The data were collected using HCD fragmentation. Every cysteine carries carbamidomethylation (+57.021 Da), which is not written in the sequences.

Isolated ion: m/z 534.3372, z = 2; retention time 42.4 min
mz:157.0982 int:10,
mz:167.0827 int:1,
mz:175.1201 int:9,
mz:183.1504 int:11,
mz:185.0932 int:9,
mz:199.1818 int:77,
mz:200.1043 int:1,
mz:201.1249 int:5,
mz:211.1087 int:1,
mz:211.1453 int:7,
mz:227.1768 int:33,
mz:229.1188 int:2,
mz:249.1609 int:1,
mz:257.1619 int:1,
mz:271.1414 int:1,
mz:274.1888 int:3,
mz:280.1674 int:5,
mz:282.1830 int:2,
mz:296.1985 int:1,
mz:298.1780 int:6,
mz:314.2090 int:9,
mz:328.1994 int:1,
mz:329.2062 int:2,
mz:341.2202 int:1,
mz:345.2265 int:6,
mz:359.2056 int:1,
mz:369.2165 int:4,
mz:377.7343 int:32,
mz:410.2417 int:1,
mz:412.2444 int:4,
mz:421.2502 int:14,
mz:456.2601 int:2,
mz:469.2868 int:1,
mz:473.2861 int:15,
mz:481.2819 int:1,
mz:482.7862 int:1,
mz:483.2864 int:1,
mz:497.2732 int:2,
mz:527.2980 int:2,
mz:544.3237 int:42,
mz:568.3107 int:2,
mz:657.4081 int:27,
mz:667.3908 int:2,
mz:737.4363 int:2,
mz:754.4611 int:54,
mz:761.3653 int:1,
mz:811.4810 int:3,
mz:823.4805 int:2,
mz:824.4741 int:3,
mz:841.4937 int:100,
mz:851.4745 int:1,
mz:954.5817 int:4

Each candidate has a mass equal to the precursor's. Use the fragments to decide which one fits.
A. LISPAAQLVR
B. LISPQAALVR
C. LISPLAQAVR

C, i.e. LISPLAQAVR. b and y ions matched in the spectrum: 11 for A, 11 for B and 14 for C.

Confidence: 99%
Peaks accounted for: y8 (841.4937) | a2 (199.1818) | y7 (754.4611) | y5 (544.3237) | b2 (227.1768) | y7^2 (377.7343) | y6 (657.4081) | y4 (473.2861) | y8^2 (421.2502) | internal-PL-28 (183.1504) | internal-SP-28 (157.0982) | y1 (175.1201) | b3 (314.2090) | internal-SP (185.0932) | internal-PL (211.1453) | internal-ISP (298.1780) | y3 (345.2265) | internal-ISP-18 (280.1674) | internal-IS (201.1249) | internal-SPLA (369.2165) | y8-18^2 (412.2444) | y9 (954.5817) | y8-17 (824.4741) | y2 (274.1888) | internal-PLA (282.1830) | y7-17 (737.4363) | y8-18 (823.4805) | y6^2 (329.2062) | y4-17 (456.2601) | y5-17 (527.2980) | internal-PLAQA (481.2819) | b3-18 (296.1985) | y2-17 (257.1619) | internal-PLAQ (410.2417) | internal-AQA (271.1414) | y3-17 (328.1994) | internal-AQ (200.1043) | internal-SP-18 (167.0827)